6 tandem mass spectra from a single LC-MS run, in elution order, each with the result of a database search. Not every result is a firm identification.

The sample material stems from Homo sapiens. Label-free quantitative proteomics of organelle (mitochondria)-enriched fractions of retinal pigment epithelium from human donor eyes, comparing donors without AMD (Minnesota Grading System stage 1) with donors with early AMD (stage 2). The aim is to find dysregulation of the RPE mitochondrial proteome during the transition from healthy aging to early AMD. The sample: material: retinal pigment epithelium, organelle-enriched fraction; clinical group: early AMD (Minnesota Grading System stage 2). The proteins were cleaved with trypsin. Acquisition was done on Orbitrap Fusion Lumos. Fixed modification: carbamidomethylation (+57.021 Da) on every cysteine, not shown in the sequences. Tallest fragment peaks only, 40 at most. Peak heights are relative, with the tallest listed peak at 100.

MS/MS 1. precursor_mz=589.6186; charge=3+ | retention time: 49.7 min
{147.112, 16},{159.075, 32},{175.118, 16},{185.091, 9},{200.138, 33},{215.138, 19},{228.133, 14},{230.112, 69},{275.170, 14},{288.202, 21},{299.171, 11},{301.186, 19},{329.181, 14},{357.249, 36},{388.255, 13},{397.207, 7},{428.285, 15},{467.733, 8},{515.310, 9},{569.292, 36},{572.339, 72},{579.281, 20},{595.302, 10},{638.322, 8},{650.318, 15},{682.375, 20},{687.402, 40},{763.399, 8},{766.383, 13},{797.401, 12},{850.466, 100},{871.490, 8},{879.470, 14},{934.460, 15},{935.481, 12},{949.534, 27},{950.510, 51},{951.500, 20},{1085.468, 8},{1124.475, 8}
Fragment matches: 147.11: y1 +K; 357.25: y3 +PL; 428.29: y4 +A; 572.34: y6 +GS; 1085.47: y11; 569.29: b5; 682.38: b6 +L; 797.40: b7 +D; 1124.48: b10 +DD[Dehydrated]D
Best hit: KPEDVLDDD[Dehydrated]DAGSAPLK - outside chance; else KPEDVLDDDD[Dehydrated]AGSAPLK - outside chance; else KPEDVLDD[Dehydrated]DDAGSAPLK - outside chance
The fragments leave the site open.
Species: Homo sapiens

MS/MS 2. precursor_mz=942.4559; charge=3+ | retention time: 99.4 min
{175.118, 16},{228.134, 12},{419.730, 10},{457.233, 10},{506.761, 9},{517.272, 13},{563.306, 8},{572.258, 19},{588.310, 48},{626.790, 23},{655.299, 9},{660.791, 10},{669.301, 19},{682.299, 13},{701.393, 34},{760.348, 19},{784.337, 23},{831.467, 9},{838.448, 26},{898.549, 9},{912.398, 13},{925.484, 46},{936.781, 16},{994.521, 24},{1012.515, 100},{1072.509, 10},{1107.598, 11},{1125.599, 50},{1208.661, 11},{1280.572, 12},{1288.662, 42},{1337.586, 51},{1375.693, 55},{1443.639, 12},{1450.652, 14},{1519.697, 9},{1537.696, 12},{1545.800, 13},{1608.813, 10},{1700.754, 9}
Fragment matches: 175.12: y1 +R; 517.27: y4 +NVE; 588.31: y5 +A; 701.39: y6 +I; 838.45: y7 +H; 419.73: y7++; 925.48: y8 +S; 1012.52: y9 +S; 506.76: y9++; 1125.60: y10 +L; 563.31: y10++; 1288.66: y11 +Y; 1375.69: y12 +S; 1545.80: y14 +GL; 457.23: b3 +NWR; 572.26: b4 +D; 784.34: b6 +PD; 912.40: b7 +Q; 1280.57: b11; 1337.59: b12 +G; 1537.70: b14 +LS; 1700.75: b15 +Y; 1107.60: y10-H2O; 1519.70: b14-H2O; 760.35: b14-H2O++; 936.78: precursor-NH3+++; 228.13: int. GLG
Best hit: NWRDPDQTD[Dehydrated]GLGLSYLSSHIANVER - favoured; else NWRDPDQT[Dehydrated]DGLGLSYLSSHIANVER - outside chance
The fragments leave the site open.
Species: Homo sapiens

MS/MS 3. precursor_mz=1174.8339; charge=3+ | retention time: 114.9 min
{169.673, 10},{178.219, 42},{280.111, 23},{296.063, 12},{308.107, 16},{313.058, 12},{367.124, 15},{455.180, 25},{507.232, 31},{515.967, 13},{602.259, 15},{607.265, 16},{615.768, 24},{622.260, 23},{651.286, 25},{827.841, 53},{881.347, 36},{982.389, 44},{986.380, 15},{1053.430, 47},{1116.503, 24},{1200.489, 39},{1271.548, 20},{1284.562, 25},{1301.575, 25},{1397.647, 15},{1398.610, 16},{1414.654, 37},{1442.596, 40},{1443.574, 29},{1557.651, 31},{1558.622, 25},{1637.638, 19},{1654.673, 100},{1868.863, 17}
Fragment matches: 507.23: y4; 622.26: y5 +D; 881.35: y8 +GSD; 982.39: y9 +T; 1053.43: y10 +A; 1200.49: y11 +F; 1271.55: y12 +A; 1442.60: y14 +GN; 1557.65: y15 +N[Deamidated]; 1654.67: y16 +P; 827.84: y16++; 1116.50: b10; 615.77: b11++ +N; 1301.58: b12 +A; 651.29: b12++; 1414.65: b13 +I; 1868.86: b16 +CFF; 1637.64: y16-NH3; 986.38: b9-NH3; 607.27: b11-NH3++; 1284.56: b12-NH3; 1397.65: b13-NH3; 280.11: int. CF-CO; 308.11: int. CF; 602.26: int. PN[Deamidated]GNAF
Best hit: QTFTGHESDINAICFFPN[Deamidated]GNAFATGSDDATCR - outside chance

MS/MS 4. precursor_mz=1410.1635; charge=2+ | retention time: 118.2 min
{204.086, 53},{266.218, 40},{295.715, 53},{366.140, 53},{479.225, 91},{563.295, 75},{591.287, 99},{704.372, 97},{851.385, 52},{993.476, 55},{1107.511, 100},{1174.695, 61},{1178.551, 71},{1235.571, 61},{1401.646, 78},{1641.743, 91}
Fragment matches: 479.23: y4; 1641.74: y15; 591.29: b6; 704.37: b7 +L; 993.48: b10 +SMA; 1107.51: b11 +N; 1178.55: b12 +A; 1235.57: b13 +G; 851.39: b18-NH3++; 1401.65: precursor-NH3++
Best hit: HT[Formyl]GPGILSMANAGPNTNGSQFFICTAK - outside chance; else [Formyl]-HTGPGILSMANAGPNTNGSQFFICTAK - outside chance
The fragments leave the site open.

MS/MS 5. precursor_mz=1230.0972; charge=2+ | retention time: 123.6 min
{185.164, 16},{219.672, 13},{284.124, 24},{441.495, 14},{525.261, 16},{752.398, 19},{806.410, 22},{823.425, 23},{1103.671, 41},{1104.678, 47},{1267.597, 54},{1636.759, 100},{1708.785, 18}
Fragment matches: 1267.60: y11; 1636.76: y15; 284.12: b3 +PAD; 525.26: b5 +LQ; 752.40: b7 +NL; 823.43: b8 +A; 806.41: b8-NH3
Best hit: PADLQNLAPGTNPPFMTFDGEVK - uncertain

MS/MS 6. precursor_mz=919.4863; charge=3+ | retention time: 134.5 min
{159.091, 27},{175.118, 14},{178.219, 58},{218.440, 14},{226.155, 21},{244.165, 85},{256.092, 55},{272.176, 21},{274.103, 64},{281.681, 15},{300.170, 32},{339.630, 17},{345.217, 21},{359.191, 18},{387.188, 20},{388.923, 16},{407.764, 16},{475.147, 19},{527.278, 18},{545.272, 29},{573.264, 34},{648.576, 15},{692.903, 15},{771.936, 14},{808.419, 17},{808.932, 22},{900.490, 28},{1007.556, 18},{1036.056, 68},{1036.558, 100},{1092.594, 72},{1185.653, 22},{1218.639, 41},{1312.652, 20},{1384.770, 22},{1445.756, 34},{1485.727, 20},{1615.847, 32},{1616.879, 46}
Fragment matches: 244.17: y2 +PK; 345.22: y3 +T; 1218.64: y10; 1445.76: y12 +NI; 1615.85: y14 +GL; 900.49: y16++ +AL; 1007.56: y18++ +VD; 1036.06: y19++ +G; 1092.59: y20++ +L; 1185.65: y21++ +W; 274.10: b3 +GTD; 387.19: b4 +L; 573.26: b5 +W; 226.16: y2-H2O; 256.09: b3-H2O; 359.19: a4; 545.27: a5; 272.18: int. LW-CO; 300.17: int. LW; 159.09: immonium W; 1036.56: y19++ isotope
Best hit: GTDLWLGVDALGLNIYEKD[Dehydrated]DKLTPK - outside chance; else GTDLWLGVDALGLNIYEKDD[Dehydrated]KLTPK - outside chance
The fragments leave the site open.